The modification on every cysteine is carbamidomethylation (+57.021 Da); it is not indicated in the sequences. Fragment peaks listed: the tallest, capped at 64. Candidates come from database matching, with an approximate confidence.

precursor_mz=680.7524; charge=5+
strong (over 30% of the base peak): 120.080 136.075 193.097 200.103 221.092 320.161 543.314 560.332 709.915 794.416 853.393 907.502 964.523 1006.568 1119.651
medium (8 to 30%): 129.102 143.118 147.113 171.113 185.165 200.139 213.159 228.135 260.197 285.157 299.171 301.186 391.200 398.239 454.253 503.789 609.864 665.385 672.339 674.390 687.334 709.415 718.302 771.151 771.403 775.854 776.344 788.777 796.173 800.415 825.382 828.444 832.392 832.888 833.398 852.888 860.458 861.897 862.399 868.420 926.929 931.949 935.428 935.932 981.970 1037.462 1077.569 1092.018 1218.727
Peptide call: GYVASDSKNDPAKGCATFLAQVIVLNHPGEIK [confident, 99%]
Chemical formula: C150H239N41O47S
Calculated monoisotopic mass: 3398.7293 Da
Error: -1.1 ppm
Explained intensity: 74%
Cleavages seen: 16 of 31
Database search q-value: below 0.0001
Protein's organism: Toxoplasma gondii
Precursor neutral mass: 3398.726 Da
Residues whose order the peaks leave open: G1-Y2, S5-D10, P11-C15, A16-T17, A20-Q21, N26-H27, P28-E30
Ions assigned: 147.113 y1 | 260.197 y2 | 543.314 y5 | 794.416 y7 | 907.502 y8 | 454.253 y8^2 | 1006.568 y9 | 503.789 y9^2 | 1119.651 y10 | 560.332 y10^2 | 1218.727 y11 | 609.864 y11^2 | 709.415 y13^2 | 221.092 b2 | 320.161 b3 | 391.200 b4 | 1037.462 b10 | 775.854 b15^2 | 861.897 b17^2 | 935.428 b18^2 | 129.102 y1-H2O | 665.385 y12-NH3^2 | 852.888 b17-H2O^2 | 853.393 b17-NH3^2 | 193.097 a2 | 143.118 int VA-CO | 171.113 int VA | 185.165 int VI-CO | 200.103 int AQ | 200.139 int AK | 213.159 int VI | 228.135 int QV | 299.171 int AQV | 120.080 imm(F) | 136.075 imm(Y) | 709.915 y13^2 M+1 | 862.399 b17^2 M+1 | 935.932 b18^2 M+1

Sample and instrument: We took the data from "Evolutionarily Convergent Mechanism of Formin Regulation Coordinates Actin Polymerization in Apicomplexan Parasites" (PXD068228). The sample under study is from Toxoplasma gondii ME49. The sample: strain: ME49; extract: in-gel tryptic digest. Proteins were cut into peptides with trypsin. MS/MS acquired on Orbitrap Eclipse.